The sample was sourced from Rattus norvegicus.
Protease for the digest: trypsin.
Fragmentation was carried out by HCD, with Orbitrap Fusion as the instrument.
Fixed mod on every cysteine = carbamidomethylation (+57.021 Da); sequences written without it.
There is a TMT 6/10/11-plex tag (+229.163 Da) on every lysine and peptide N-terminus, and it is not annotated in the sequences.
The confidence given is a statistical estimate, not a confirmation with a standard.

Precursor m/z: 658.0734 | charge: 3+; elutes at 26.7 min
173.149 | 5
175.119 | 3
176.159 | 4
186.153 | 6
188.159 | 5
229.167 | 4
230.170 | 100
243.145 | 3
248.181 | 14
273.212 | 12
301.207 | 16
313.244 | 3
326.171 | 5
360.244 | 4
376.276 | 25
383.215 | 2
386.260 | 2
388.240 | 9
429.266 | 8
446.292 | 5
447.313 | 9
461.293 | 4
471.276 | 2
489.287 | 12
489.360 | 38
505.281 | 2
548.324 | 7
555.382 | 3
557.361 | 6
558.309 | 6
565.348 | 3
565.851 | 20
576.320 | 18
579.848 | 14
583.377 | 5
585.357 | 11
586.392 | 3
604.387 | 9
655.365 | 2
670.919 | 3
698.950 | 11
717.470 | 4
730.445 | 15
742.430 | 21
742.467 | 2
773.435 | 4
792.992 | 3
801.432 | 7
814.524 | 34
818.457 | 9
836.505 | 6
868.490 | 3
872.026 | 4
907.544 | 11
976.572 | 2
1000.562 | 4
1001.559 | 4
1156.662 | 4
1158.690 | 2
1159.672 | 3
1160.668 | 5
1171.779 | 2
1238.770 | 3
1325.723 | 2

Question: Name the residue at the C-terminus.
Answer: K = lysine.

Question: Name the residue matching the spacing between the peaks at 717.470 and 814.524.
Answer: Peak-to-peak difference 97.054; matches proline (P), residue mass 97.053.

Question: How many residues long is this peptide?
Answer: Residues: 12.

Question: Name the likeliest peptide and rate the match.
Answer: ASTSPQKPLDLK
Assignment confidence: secure
Other contenders: nothing close

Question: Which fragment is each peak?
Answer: 230.170 = whole tag | 489.360 = y2+ | 814.524 = y5+ | 376.276 = y1+ | 742.430 = b10++ | 576.320 = b4+ | 301.207 = b1+ | 579.848 = b7++ | 489.287 = b3+ | 273.212 = a1+ | 698.950 = y8++ | 604.387 = y3+ | 388.240 = b2+ | 548.324 = a4+ | 801.432 = b6+ | 836.505 = y11++ | 558.309 = b4-H2O+ | 326.171 = internal-PLD | 583.377 = internal-PQK | 461.293 = a3+ | 717.470 = y4+ | 773.435 = a6+ | 360.244 = a2+ | 792.992 = y10++ | 586.392 = y6++ | 655.365 = b5-H2O+ | 742.467 = y9++ | 471.276 = b3-H2O+ | 1158.690 = b7+ | 1171.779 = y6+